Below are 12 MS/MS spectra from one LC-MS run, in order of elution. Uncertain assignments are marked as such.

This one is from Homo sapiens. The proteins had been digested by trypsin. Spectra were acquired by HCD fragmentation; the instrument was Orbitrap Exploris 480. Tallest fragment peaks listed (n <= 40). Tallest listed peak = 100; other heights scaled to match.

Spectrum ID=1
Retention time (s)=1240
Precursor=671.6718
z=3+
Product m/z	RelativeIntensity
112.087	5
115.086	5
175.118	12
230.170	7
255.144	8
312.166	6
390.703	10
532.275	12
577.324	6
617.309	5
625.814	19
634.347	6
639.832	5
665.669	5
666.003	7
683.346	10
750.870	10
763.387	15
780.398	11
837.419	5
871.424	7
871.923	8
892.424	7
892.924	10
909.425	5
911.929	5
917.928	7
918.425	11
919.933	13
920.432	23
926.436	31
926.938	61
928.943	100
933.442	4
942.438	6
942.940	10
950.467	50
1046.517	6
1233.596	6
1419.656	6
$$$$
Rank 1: none found

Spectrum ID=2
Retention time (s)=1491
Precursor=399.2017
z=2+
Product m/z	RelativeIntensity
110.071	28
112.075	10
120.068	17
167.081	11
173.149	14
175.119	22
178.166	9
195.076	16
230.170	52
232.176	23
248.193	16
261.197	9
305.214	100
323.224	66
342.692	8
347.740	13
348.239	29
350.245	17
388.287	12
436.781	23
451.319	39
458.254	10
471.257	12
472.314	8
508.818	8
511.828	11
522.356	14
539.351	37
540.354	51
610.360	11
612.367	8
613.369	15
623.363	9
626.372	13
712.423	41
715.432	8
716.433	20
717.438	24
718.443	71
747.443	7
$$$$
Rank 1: no reliable match

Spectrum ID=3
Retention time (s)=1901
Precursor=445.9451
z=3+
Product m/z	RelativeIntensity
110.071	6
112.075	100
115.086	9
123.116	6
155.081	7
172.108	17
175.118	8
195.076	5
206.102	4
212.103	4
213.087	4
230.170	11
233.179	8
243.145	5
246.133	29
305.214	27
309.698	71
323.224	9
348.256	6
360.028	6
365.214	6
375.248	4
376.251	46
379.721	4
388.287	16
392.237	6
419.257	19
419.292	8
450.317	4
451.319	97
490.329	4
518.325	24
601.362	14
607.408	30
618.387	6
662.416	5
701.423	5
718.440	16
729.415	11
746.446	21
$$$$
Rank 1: no reliable match

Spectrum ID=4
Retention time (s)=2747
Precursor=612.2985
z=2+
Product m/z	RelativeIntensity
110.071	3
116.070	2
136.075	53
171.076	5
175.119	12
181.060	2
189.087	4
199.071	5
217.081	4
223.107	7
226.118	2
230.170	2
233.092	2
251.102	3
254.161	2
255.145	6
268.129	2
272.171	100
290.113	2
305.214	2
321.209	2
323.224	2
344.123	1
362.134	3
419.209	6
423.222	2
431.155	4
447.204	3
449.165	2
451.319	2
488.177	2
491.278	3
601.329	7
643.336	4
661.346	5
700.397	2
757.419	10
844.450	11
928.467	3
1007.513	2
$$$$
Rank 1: no reliable match

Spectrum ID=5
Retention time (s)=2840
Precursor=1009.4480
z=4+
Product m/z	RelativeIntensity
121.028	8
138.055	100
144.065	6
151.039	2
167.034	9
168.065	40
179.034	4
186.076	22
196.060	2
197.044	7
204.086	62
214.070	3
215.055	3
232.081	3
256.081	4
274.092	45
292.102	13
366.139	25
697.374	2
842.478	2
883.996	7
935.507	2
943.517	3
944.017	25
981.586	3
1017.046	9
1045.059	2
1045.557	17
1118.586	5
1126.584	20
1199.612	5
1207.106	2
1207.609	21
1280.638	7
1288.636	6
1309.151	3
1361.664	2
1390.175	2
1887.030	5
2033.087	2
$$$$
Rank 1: none found

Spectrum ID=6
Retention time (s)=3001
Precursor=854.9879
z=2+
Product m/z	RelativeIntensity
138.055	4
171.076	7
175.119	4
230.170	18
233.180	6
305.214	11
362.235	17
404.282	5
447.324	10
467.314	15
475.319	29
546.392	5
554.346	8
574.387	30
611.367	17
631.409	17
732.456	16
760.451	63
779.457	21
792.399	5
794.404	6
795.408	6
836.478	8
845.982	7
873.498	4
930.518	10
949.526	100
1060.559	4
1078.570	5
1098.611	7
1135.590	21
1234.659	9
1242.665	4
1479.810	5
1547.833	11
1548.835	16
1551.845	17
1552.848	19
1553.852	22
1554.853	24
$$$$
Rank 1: unidentified

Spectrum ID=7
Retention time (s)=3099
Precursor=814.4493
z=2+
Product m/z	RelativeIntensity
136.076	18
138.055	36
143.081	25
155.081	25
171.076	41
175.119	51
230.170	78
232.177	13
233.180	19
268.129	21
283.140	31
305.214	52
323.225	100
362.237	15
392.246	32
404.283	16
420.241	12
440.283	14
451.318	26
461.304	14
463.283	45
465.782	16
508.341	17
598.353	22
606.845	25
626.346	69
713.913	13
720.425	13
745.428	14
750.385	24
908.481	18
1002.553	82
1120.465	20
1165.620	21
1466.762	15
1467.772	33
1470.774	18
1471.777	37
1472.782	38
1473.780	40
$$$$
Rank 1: unidentified

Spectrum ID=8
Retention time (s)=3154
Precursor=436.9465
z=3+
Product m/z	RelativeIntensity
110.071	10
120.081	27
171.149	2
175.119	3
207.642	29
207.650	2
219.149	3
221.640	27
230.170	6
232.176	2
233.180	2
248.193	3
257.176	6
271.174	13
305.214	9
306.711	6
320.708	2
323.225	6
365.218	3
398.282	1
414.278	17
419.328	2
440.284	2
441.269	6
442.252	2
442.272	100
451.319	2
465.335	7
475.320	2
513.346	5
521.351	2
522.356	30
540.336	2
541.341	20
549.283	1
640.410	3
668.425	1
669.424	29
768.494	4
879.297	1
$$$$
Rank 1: no confident match

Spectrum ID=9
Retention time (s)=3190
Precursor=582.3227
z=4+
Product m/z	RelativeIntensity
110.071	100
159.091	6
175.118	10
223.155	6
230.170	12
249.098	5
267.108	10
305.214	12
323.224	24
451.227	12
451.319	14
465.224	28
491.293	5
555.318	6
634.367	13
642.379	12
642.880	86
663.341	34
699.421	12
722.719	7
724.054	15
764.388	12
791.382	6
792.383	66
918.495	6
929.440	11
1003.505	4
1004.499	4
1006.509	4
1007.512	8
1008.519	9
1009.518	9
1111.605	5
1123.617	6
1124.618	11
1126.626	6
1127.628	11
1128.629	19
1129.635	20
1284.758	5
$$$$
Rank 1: no reliable match

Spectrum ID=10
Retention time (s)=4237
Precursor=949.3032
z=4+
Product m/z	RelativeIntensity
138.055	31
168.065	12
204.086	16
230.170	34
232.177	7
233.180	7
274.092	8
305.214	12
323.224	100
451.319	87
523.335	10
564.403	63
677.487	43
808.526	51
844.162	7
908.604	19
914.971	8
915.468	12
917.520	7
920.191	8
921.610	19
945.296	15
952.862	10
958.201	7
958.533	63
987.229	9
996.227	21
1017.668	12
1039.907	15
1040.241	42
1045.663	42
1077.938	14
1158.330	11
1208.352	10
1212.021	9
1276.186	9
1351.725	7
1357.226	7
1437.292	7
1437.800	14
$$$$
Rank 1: unassigned

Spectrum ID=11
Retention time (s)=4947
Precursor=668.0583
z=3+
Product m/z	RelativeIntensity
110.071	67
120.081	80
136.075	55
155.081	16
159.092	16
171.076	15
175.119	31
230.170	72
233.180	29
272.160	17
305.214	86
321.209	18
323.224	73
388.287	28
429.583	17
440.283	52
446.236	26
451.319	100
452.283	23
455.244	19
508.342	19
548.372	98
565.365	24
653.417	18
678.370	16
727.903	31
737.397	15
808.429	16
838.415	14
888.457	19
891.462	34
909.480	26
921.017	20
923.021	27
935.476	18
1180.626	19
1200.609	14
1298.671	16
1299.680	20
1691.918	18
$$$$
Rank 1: not identified

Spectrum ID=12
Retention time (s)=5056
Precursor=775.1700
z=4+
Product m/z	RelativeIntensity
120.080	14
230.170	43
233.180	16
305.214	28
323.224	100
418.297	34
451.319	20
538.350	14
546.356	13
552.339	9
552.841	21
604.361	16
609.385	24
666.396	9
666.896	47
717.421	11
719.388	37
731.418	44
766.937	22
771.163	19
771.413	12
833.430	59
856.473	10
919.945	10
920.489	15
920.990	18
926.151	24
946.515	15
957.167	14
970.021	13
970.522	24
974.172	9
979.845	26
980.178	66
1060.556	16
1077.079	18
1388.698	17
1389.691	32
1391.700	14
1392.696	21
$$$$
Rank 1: no confident match